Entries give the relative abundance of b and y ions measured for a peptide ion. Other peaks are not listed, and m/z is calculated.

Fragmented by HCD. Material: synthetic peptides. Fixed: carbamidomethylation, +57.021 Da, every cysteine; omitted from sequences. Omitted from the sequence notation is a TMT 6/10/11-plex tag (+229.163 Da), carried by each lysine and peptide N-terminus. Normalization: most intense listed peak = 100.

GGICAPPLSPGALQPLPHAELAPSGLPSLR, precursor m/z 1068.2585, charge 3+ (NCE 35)
* mz[175.119] = 7.0 = y1
* mz[287.192] = 2.0 = b1
* mz[288.203] = 1.0 = y2
* mz[344.213] = 4.0 = b2
* mz[457.297] = 11.0 = b3
* mz[472.288] = 11.0 = y4
* mz[585.372] = 1.0 = y5
* mz[617.328] = 34.0 = b4
* mz[642.393] = 3.0 = y6
* mz[674.373] = 6.0 = y13(2+)
* mz[688.365] = 100.0 = b5
* mz[722.899] = 13.0 = y14(2+)
* mz[729.425] = 2.0 = y7
* mz[779.441] = 1.0 = y15(2+)
* mz[785.418] = 11.0 = b6
* mz[826.478] = 43.0 = y8
* mz[827.967] = 3.0 = y16(2+)
* mz[882.471] = 1.0 = b7
* mz[897.515] = 22.0 = y9
* mz[995.555] = 30.0 = b8
* mz[997.048] = 3.0 = b18(2+)
* mz[1010.599] = 20.0 = y10
* mz[1032.567] = 1.0 = b19(2+)
* mz[1061.094] = 3.0 = y21(2+)
* mz[1082.587] = 53.0 = b9
* mz[1097.088] = 3.0 = b20(2+)
* mz[1139.642] = 22.0 = y11
* mz[1153.630] = 1.0 = b21(2+)
* mz[1189.149] = 2.0 = b22(2+)
* mz[1210.679] = 35.0 = y12
* mz[1236.661] = 4.0 = b11
* mz[1237.675] = 1.0 = b23(2+)
* mz[1258.205] = 6.0 = y25(2+)
* mz[1307.698] = 10.0 = b12
* mz[1347.738] = 11.0 = y13
* mz[1414.770] = 1.0 = b27(2+)
* mz[1420.782] = 10.0 = b13
* mz[1444.791] = 65.0 = y14
* mz[1548.841] = 9.0 = b14
* mz[1557.875] = 6.0 = y15
* mz[1654.927] = 42.0 = y16
* mz[1758.977] = 3.0 = b16
* mz[1782.986] = 3.0 = y17
* mz[1896.070] = 2.0 = y18

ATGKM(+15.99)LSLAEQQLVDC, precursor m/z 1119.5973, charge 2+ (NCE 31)
* mz[179.048] = 10.0 = y1
* mz[294.075] = 14.0 = y2
* mz[301.207] = 6.0 = b1
* mz[393.144] = 5.0 = y3
* mz[506.228] = 4.0 = y4
* mz[634.286] = 4.0 = y5
* mz[638.889] = 8.0 = b8(2+)
* mz[674.407] = 11.0 = b9(2+)
* mz[738.928] = 14.0 = b10(2+)
* mz[762.345] = 3.0 = y6
* mz[802.958] = 29.0 = b11(2+)
* mz[816.534] = 5.0 = b4
* mz[866.987] = 100.0 = b12(2+)
* mz[923.529] = 94.0 = b13(2+)
* mz[963.570] = 5.0 = b5
* mz[973.063] = 57.0 = b14(2+)
* mz[1030.577] = 66.0 = b15(2+)
* mz[1076.654] = 3.0 = b6
* mz[1276.770] = 5.0 = b8
* mz[1347.807] = 6.0 = b9
* mz[1476.850] = 3.0 = b10

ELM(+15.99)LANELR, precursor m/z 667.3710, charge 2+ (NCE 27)
* mz[175.119] = 100.0 = y1
* mz[288.203] = 79.0 = y2
* mz[359.213] = 43.0 = b1
* mz[417.246] = 5.0 = y3
* mz[472.297] = 22.0 = b2
* mz[531.289] = 10.0 = y4
* mz[602.326] = 25.0 = y5
* mz[619.332] = 17.0 = b3
* mz[715.410] = 18.0 = y6
* mz[732.416] = 14.0 = b4
* mz[803.453] = 22.0 = b5
* mz[862.445] = 5.0 = y7
* mz[917.496] = 7.0 = b6
* mz[975.529] = 13.0 = y8
* mz[1046.539] = 35.0 = b7
* mz[1159.623] = 21.0 = b8